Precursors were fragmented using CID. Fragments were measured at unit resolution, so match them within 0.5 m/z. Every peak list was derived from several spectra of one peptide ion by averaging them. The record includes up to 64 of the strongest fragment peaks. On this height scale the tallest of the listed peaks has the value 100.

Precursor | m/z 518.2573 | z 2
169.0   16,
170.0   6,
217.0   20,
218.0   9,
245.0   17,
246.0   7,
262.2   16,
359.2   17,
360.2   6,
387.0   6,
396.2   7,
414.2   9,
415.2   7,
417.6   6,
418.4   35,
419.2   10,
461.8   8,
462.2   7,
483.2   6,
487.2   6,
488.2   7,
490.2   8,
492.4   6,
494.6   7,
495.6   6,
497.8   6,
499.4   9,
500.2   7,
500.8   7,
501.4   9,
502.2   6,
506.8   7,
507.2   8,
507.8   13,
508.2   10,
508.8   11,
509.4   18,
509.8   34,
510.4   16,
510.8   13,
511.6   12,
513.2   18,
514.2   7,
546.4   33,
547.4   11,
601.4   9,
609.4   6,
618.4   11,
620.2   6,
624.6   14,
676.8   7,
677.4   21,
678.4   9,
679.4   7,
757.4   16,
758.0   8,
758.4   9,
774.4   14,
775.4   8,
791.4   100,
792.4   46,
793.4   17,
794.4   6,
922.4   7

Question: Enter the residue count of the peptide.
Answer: 9 amino acid residues.

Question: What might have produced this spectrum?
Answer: IMNMQGVSR
Confidence in the match: 99%

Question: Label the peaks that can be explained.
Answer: 262.2 y2+ | 359.2 b3+ | 360.2 b3+ M+1 | 396.2 y7++ | 418.4 y4+ | 419.2 y4+ M+1 | 461.8 y8++ | 490.2 b4+ | 509.4 prec-H2O++ | 546.4 y5+ | 547.4 y5+ M+1 | 618.4 b5+ | 677.4 y6+ | 678.4 y6+ M+1 | 757.4 b7-NH3+ | 774.4 b7+ | 775.4 b7+ M+1 | 791.4 y7+ | 792.4 y7+ M+1 | 922.4 y8+

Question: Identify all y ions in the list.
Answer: y2, y4, y5, y6, y7 and y8.

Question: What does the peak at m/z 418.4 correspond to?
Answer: m/z 418.4 = y4+; the last 4 residues (GVSR), charge 1+.

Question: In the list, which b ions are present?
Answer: b3, b4, b5 and b7.